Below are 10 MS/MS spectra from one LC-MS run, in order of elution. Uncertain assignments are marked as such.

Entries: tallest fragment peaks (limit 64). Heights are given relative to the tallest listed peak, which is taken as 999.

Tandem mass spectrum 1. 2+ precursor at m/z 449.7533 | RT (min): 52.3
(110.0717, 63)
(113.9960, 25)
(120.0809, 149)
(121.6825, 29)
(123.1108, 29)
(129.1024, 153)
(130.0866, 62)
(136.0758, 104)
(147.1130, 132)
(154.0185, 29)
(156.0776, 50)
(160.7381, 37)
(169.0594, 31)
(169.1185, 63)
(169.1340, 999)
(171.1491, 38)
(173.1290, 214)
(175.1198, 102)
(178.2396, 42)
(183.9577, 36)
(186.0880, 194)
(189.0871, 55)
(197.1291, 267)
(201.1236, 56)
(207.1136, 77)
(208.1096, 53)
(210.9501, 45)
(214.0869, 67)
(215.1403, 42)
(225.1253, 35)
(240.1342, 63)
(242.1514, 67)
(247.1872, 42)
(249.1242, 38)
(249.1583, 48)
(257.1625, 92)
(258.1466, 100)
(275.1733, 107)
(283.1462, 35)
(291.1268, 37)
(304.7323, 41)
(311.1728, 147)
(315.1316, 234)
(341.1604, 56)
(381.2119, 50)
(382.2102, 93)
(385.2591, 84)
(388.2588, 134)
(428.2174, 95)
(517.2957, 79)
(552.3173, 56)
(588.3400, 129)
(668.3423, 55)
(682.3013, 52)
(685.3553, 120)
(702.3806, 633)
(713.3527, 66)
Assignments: {"147.1130": "y1+ +K", "275.1733": "y2+ +Q", "388.2588": "y3+ +L", "517.2957": "y4+ +E", "588.3400": "y5+ +A", "702.3806": "y6+ +N", "197.1291": "b2+ +[Delta:H(2)C(2)]-AV", "311.1728": "b3+ +N", "382.2102": "b4+ +A", "129.1024": "y1-H2O+", "130.0866": "y1-NH3+", "257.1625": "y2-H2O+", "258.1466": "y2-NH3+", "685.3553": "y6-NH3+", "169.1340": "a2+", "186.0880": "int(NA)", "242.1514": "int(LQ)", "315.1316": "int(NAE)", "428.2174": "int(NAEL)"}
Putative peptide: [Delta:H(2)C(2)]-AVNAELQK
Assignment confidence: 85%
Monoisotopic mass: 897.4920 Da | Precursor mass error: +0.1 ppm | Explained intensity: 64% | Protein's organism: Caenorhabditis elegans

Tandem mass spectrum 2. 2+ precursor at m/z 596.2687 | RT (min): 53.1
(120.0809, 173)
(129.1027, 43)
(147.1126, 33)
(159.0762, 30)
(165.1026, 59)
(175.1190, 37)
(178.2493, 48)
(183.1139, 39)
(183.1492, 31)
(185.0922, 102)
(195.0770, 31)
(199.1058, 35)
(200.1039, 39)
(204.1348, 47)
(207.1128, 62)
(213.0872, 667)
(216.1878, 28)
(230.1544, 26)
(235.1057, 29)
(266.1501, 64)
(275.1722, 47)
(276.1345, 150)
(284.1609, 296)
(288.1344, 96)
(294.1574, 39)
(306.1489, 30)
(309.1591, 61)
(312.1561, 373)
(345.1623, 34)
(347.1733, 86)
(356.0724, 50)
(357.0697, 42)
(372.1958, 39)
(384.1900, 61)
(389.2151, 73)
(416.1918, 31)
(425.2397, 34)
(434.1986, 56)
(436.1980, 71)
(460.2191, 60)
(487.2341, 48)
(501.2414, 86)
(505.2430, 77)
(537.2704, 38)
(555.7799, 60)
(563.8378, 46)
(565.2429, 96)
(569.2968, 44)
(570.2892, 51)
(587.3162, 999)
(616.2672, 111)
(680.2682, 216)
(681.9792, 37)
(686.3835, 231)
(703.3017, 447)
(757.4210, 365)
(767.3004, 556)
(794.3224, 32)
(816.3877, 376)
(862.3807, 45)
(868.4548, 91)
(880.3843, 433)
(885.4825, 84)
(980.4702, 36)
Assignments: {"175.1190": "y1+ +R", "436.1980": "y3+ +NM[Oxidation]", "565.2429": "y4+ +E", "680.2682": "y5+ +D", "767.3004": "y6+ +S", "880.3843": "y7+ +L", "213.0872": "b2+ +[Delta:H(2)C(2)]-EG", "312.1561": "b3+ +V", "425.2397": "b4+ +L", "501.2414": "y4-CH4SO+", "616.2672": "y5-CH4SO+", "703.3017": "y6-CH4SO+", "816.3877": "y7-CH4SO+", "862.3807": "y7-H2O+", "195.0770": "b2-H2O+", "185.0922": "a2+", "284.1609": "a3+"}
Putative peptide: [Delta:H(2)C(2)]-EGVLSDENM[Oxidation]R
Assignment confidence: 90%
Monoisotopic mass: 1190.5238 Da | Precursor mass error: -0.8 ppm | Explained intensity: 50% | Protein's organism: Caenorhabditis elegans

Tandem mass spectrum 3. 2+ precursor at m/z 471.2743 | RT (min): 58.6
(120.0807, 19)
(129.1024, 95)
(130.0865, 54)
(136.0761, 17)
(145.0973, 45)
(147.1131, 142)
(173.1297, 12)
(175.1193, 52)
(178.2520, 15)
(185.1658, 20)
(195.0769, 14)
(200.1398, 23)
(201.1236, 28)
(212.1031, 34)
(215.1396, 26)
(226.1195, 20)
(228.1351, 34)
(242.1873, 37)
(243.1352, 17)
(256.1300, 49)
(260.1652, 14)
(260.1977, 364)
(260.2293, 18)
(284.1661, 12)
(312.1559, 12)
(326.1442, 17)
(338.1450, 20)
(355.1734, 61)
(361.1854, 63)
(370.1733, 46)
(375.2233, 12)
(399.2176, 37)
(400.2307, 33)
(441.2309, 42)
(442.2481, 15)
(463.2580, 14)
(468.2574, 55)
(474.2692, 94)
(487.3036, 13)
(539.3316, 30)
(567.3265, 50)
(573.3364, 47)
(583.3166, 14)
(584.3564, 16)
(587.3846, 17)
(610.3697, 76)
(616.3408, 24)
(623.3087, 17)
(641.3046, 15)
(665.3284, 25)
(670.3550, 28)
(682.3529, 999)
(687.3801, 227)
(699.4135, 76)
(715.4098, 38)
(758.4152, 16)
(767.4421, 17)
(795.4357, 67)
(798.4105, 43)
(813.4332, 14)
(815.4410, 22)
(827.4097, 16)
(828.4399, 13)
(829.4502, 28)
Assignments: {"147.1131": "y1+ +K", "260.1977": "y2+ +I", "375.2233": "y3+ +D", "355.1734": "b3+ +[Delta:H(2)C(2)]-RGD", "468.2574": "b4+ +L", "567.3265": "b5+ +V", "284.1661": "b5++", "682.3529": "b6+ +D", "795.4357": "b7+ +I", "129.1024": "y1-H2O+", "130.0865": "y1-NH3+", "242.1873": "y2-H2O+", "338.1450": "b3-NH3+", "226.1195": "b4-NH3++", "665.3284": "b6-NH3+", "539.3316": "a5+", "767.4421": "a7+"}
Putative peptide: [Delta:H(2)C(2)]-RGDLVDIK
Assignment confidence: 75%

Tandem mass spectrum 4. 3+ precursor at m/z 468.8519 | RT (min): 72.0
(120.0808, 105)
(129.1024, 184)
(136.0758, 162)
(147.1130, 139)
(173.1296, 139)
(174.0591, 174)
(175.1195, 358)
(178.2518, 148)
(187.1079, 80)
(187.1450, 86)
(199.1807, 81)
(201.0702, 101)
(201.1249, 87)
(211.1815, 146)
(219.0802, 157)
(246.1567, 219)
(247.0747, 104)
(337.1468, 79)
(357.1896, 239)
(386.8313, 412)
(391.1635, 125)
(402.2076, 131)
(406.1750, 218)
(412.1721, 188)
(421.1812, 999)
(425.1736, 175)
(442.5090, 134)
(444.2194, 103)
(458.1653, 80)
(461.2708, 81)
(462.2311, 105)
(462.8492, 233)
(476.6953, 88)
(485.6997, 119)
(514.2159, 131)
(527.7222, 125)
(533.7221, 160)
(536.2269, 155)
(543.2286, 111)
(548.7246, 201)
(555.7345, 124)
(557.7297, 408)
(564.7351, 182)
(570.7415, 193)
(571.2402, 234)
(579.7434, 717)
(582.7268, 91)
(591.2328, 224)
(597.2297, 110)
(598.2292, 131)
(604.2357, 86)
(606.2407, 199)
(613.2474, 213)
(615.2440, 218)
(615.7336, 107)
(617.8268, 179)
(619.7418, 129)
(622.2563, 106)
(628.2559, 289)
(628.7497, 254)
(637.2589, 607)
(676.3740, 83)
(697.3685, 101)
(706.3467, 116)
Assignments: {"175.1195": "y1+ +R", "246.1567": "y2+ +A", "462.2311": "y4+ +SE", "706.3467": "y6+ +PF", "402.2076": "y7++ +P", "485.6997": "y8++ +E[Cation:Ca]", "536.2269": "y9++ +T", "579.7434": "y10++ +S", "386.8313": "y10+++", "637.2589": "y11++ +D", "425.1736": "y11+++", "247.0747": "b2+ +MD", "357.1896": "y3-H2O+", "444.2194": "y4-H2O+", "476.6953": "y8-H2O++", "570.7415": "y10-H2O++", "628.2559": "y11-H2O++", "628.7497": "y11-NH3++", "219.0802": "a2+", "462.8492": "precursor-H2O+++", "120.0808": "Imm-F", "571.2402": "y10-H2O++ 13C"}
Putative peptide: MDSTEPPFSEAR plus a calcium ion in place of two protons (+37.947 Da), site not determined
Assignment confidence: 90%
Protein's organism: Caenorhabditis elegans

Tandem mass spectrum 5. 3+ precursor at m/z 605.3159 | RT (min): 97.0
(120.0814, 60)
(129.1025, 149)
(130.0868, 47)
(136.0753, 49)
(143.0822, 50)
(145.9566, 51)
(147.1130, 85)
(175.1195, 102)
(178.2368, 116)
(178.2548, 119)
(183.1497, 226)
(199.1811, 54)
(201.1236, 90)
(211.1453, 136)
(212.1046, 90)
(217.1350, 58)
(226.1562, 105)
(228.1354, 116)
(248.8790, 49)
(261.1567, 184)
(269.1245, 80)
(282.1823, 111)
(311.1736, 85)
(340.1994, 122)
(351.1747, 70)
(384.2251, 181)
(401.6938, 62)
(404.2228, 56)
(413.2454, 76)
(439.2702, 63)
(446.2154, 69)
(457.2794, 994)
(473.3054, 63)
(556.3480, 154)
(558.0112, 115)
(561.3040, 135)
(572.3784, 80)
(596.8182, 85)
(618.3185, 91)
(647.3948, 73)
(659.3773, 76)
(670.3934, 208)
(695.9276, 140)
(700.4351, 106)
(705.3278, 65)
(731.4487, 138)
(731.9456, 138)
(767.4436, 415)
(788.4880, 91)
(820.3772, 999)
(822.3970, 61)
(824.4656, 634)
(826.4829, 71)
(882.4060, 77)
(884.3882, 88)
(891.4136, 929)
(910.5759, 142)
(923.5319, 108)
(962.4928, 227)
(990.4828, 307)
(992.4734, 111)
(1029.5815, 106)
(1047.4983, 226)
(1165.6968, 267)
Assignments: {"147.1130": "y1+ +K", "261.1567": "y3+ +GG", "457.2794": "y5+ +PV", "556.3480": "y6+ +V", "670.3934": "y7+ +N", "767.4436": "y8+ +P", "384.2251": "y8++", "824.4656": "y9+ +G", "923.5319": "y10+ +V", "618.3185": "b5+", "820.3772": "b7+ +SD", "891.4136": "b8+ +A", "446.2154": "b8++", "990.4828": "b9+ +V", "1047.4983": "b10+ +G", "129.1025": "y1-H2O+", "130.0868": "y1-NH3+", "404.2228": "y9-NH3++", "962.4928": "a9+", "212.1046": "int(PN)", "228.1354": "int(AVG)", "269.1245": "int(GPN)", "311.1736": "int(PNV)", "120.0814": "Imm-F"}
Putative peptide: RFAWGSDAVGPNVPVGGK
Assignment confidence: 99%
Monoisotopic mass: 1812.9271 Da | Precursor mass error: -0.7 ppm | Explained intensity: 62% | Protein's organism: Caenorhabditis elegans

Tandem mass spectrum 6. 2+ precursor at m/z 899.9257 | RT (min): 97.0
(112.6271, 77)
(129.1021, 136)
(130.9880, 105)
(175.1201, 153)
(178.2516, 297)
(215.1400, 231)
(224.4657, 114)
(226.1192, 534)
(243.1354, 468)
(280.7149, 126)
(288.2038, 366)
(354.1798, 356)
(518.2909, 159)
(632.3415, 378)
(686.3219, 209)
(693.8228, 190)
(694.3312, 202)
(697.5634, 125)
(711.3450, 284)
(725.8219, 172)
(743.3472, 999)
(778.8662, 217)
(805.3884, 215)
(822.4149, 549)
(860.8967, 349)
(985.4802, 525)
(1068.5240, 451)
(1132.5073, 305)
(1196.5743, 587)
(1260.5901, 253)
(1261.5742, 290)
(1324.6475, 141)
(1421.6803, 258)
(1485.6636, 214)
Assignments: {"175.1201": "y1+ +R", "288.2038": "y2+ +L", "518.2909": "y4+ +TE", "632.3415": "y5+ +N", "822.4149": "y6+ +W[Trp->Kynurenin]", "985.4802": "y7+ +Y", "1132.5073": "y8+ +M[Oxidation]", "1260.5901": "y9+ +Q", "743.3472": "y11++ +PQ", "778.8662": "y12++ +A", "243.1354": "b2+ +LE", "805.3884": "y6-NH3+", "1068.5240": "y8-CH4SO+", "1196.5743": "y9-CH4SO+", "1421.6803": "y11-CH4SO+", "711.3450": "y11-CH4SO++", "215.1400": "a2+", "226.1192": "int(PQ)", "354.1798": "int(PQQ)"}
Putative peptide: LEAPQQM[Oxidation]YW[Trp->Kynurenin]NTELR
Assignment confidence: 90%
Monoisotopic mass: 1797.8356 Da | Precursor mass error: +0.7 ppm | Explained intensity: 73%

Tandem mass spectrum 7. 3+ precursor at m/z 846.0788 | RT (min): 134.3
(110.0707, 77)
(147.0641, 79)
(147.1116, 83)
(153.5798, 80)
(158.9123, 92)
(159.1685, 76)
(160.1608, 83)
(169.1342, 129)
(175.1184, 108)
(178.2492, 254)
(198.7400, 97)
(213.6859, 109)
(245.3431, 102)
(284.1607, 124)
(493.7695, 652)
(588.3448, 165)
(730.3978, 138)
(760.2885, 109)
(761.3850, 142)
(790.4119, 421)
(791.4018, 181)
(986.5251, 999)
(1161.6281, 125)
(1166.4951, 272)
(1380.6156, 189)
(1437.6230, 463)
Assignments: {"175.1184": "y1+ +R", "588.3448": "y5+", "790.4119": "y7+ +SD", "986.5251": "y9+ +PV", "493.7695": "y9++", "1166.4951": "b10+", "1380.6156": "b12+ +VD", "1437.6230": "b13+ +G", "284.1607": "int(PVS)", "110.0707": "Imm-H"}
Putative peptide: C[Pyro-carbamidomethyl]LVLGDHLC[Carbamidomethyl]DVDGIPVSDKDVAR
Assignment confidence: 35%

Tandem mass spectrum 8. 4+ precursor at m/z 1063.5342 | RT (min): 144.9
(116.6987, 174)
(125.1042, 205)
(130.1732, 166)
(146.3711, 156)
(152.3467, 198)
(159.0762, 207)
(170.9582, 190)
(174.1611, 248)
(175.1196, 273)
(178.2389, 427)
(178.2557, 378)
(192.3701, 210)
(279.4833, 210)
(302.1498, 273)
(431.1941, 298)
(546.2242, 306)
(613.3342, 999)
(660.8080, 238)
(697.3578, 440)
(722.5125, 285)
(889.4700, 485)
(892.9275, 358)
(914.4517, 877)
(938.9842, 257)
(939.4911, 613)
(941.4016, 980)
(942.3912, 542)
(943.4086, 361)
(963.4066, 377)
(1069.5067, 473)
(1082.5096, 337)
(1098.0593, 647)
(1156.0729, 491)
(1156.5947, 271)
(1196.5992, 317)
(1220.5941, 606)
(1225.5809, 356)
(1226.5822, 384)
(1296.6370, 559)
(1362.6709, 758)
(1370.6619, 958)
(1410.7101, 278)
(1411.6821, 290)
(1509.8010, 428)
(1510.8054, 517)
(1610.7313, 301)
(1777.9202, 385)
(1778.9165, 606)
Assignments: {"175.1196": "y1+ +R", "941.4016": "y7+", "1069.5067": "y8+ +K", "1225.5809": "y10+ +GV", "1296.6370": "y11+ +A", "1777.9202": "y16+", "889.4700": "y16++", "938.9842": "y17++ +V", "1098.0593": "y20++ +GNF", "1370.6619": "y25++", "613.3342": "b6+", "1196.5992": "b12+", "1410.7101": "b14+ +IT", "1509.8010": "b15+ +V", "697.3578": "b14-NH3++", "1411.6821": "b28-H2O++", "302.1498": "int(PGF)", "431.1941": "int(PGFE)", "546.2242": "int(PGFEN[Deamidated])", "939.4911": "y17++ 13C", "1226.5822": "y10+ 13C", "1510.8054": "b15+ 13C", "1778.9165": "y16+ 13C"}
Putative peptide: KEGAQVPLDGSNITVPGFEN[Deamidated]GNFVGPTILAGVKPNMTC[Carbamidomethyl]YR selected as M+2
Assignment confidence: 85%
Monoisotopic mass: 4248.0984 Da | Explained intensity: 56% | Protein's organism: Caenorhabditis elegans

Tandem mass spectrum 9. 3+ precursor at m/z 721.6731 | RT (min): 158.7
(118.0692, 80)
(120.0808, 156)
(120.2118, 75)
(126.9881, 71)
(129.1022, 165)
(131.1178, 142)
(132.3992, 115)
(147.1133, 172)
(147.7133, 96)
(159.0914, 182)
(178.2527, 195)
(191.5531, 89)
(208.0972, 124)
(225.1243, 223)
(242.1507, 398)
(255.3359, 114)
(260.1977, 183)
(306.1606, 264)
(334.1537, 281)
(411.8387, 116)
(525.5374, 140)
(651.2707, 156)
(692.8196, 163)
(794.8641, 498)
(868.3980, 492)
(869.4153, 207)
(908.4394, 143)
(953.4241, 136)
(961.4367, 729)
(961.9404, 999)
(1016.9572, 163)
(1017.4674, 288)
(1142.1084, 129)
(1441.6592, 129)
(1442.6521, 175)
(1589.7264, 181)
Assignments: {"147.1133": "y1+ +K", "260.1977": "y2+ +L", "908.4394": "y7+", "692.8196": "y11++", "1441.6592": "y12+ +G", "794.8641": "y13++ +F", "868.3980": "y14++ +F", "961.4367": "y15++ +W", "242.1507": "b2+ +IQ", "129.1022": "y1-H2O+", "1016.9572": "y16-NH3++", "225.1243": "b2-NH3+", "306.1606": "int(WF-CO)", "334.1537": "int(WF)", "120.0808": "Imm-F", "159.0914": "Imm-W", "961.9404": "y15++ 13C", "1017.4674": "y16-NH3++ 13C", "1442.6521": "y12+ 13C"}
Putative peptide: IQWFFGPDELEENEFLK + a sodium ion in place of a proton (+21.982 Da) (site open)
Assignment confidence: 90%
Protein's organism: Caenorhabditis elegans

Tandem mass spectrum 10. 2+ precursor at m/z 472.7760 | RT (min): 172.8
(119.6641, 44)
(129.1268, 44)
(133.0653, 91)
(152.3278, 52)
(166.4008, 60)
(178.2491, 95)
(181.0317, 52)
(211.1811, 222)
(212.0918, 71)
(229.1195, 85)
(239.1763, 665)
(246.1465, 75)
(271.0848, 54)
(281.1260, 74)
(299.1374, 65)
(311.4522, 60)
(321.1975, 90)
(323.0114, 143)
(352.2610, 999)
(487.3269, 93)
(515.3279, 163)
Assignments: {"246.1465": "y2+ +NI", "239.1763": "b2+ +[Delta:H(2)C(2)]-VL", "352.2610": "b3+ +L", "515.3279": "b4+ +Y", "229.1195": "y2-NH3+", "211.1811": "a2+", "487.3269": "a4+", "281.1260": "int(PSN-H2O)", "299.1374": "int(PSN)"}
Putative peptide: [Delta:H(2)C(2)]-VLLYPSNI
Assignment confidence: 90%
Monoisotopic mass: 943.5379 Da | Precursor mass error: -0.4 ppm | Explained intensity: 74% | Protein's organism: Caenorhabditis elegans

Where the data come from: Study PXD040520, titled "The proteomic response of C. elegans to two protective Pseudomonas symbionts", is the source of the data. Organism(s): Caenorhabditis elegans. Conditions of this sample: material: whole body; genotype: wild type; treatment: Escherichia coli OP50 (control); time: 12 h post L4 (young adult); medium: peptone-free medium plates. The proteins had been digested by trypsin. Measured on Orbitrap Fusion Lumos (HCD).